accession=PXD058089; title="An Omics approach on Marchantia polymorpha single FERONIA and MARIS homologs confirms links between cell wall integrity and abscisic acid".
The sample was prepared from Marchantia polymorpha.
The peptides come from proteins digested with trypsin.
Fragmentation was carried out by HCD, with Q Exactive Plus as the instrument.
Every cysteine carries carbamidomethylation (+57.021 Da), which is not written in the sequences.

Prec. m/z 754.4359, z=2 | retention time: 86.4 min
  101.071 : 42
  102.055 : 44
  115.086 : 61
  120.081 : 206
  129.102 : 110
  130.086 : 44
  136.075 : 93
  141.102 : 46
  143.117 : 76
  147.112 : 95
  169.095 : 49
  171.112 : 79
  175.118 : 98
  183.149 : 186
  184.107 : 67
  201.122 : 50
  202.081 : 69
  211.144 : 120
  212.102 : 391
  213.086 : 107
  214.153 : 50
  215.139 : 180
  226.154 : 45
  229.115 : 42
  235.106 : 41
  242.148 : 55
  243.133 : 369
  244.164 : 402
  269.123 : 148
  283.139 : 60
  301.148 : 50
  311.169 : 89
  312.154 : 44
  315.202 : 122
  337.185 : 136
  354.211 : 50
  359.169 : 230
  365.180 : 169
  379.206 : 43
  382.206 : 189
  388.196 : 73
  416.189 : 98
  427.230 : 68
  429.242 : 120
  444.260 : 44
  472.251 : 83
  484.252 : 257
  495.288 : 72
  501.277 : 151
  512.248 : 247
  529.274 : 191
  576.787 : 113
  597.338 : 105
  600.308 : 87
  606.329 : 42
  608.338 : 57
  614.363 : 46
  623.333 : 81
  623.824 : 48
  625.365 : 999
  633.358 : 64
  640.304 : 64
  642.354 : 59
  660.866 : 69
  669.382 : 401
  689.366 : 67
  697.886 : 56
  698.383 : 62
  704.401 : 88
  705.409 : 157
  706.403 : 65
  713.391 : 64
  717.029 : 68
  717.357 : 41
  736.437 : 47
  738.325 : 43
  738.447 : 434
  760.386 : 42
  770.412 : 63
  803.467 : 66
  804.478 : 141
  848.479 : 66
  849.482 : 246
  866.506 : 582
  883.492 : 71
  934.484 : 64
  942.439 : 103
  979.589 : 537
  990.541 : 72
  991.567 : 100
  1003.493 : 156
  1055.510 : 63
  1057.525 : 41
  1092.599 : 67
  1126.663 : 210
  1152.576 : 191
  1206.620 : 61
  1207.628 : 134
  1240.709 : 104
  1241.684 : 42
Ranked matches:
1) LGPNFLQLPVNAPK - 99%
Modified residues: none; Calculated monoisotopic mass: 1506.8558 Da; Share of listed intensity explained: 65%; Backbone bonds with an ion: 12 of 13; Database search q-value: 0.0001; Observed mass: 1506.857 Da; Stretches of unproven order: P9-V10
Marked peaks:
  625.365 y6
  866.506 y8
  979.589 y9
  738.447 y7
  244.164 y2
  669.382 y12++
  212.102 int. PN
  512.248 b5-NH3
  849.482 y8-NH3
  359.169 int. PNF
  1126.663 y10
  120.081 immonium F
  529.274 b5
  382.206 b4
  183.149 int. LP-CO
  365.180 b4-NH3
  501.277 a5
  269.123 int. GPN
  315.202 y3
  429.242 y4
  211.144 int. LP
  129.102 y1-H2O
  1240.709 y11
  416.189 int. GPNF
  147.112 y1
  311.169 int. PVN
  600.308 int. PNFLQ
  472.251 int. PNFL
  171.112 b2
  143.117 a2
  883.492 b8
  660.866 y12-NH3++
  184.107 int. PN-CO
  713.391 int. PNFLQL
  770.412 b7
  698.383 y13++ isotope
  283.139 int. NAP
  642.354 b6
  608.338 y6-NH3
  697.886 y13++
  242.148 int. LQ
  214.153 int. LQ-CO
  354.211 a4
  169.095 int. AP
  141.102 int. AP-CO
  614.363 a6
  226.154 y2-H2O
  130.086 y1-NH3
  101.071 immonium Q